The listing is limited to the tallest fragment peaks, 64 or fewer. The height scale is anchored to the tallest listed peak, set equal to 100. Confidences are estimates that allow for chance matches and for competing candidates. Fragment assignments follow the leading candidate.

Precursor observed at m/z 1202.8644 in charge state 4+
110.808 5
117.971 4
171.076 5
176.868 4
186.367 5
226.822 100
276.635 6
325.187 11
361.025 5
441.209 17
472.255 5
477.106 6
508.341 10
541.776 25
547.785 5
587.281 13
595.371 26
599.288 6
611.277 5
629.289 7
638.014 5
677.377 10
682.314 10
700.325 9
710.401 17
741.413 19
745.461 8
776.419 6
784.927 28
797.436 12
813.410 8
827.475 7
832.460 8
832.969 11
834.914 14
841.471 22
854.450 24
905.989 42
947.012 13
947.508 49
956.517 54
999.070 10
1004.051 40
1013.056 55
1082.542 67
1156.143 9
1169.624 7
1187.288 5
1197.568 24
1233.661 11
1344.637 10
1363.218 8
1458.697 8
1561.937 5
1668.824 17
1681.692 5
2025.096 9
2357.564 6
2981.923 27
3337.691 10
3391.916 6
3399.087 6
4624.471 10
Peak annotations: 508.341 -> y2 +GK(tmtpro), 595.371 -> y3 +S, 710.401 -> y4 +D, 797.436 -> y5 +S, 854.450 -> y6 +G, 1082.542 -> y8 +PM, 541.776 -> y8++, 1197.568 -> y9 +D, 599.288 -> y9++, 1344.637 -> y10 +F, 1458.697 -> y11 +N, 1668.824 -> y13 +PL, 834.914 -> y13++, 677.377 -> b7++, 741.413 -> b8++ +Q, 784.927 -> b9++ +S, 841.471 -> b10++ +I, 905.989 -> b11++ +E, 956.517 -> b12++ +T, 2025.096 -> b13 +L, 1013.056 -> b13++, 776.419 -> b9-NH3++, 832.460 -> b10-H2O++, 947.508 -> b12-H2O++, 1004.051 -> b13-H2O++, 325.187 -> internal PLN, 441.209 -> internal PTGGQ, 472.255 -> internal PLNF, 587.281 -> internal PLNFD, 832.969 -> b10-H2O++ isotope
Top hit: (tmtpro)-GK(tmtpro)QTQSDQSIETLPTGGQSTAIDSTPLNFDPMGSDSGK(tmtpro)
Probability: 0.90
Mods: a TMTpro tag on the N-terminus, a TMTpro tag on K2 and a TMTpro tag on K38
Molecular formula: C185[13C]21H334N48[15N]6O74S
Theoretical neutral mass: 4807.4280 Da
Explained intensity: 66%
Cleavages seen: 17 of 37
Protein: Peptidoglycan-associated lipoprotein (pal, Q6MQ51)

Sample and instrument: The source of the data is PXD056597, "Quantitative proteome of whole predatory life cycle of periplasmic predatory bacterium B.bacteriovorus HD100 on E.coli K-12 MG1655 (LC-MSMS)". Taxon: Bdellovibrio bacteriovorus HD100. Experimental condition: strain: HD100 and K-12 MG1655; material: cell pellet; genotype: wild type; medium: Ca/HEPES buffer. The enzyme used for digestion was trypsin. The measurements were made on Orbitrap Fusion Lumos.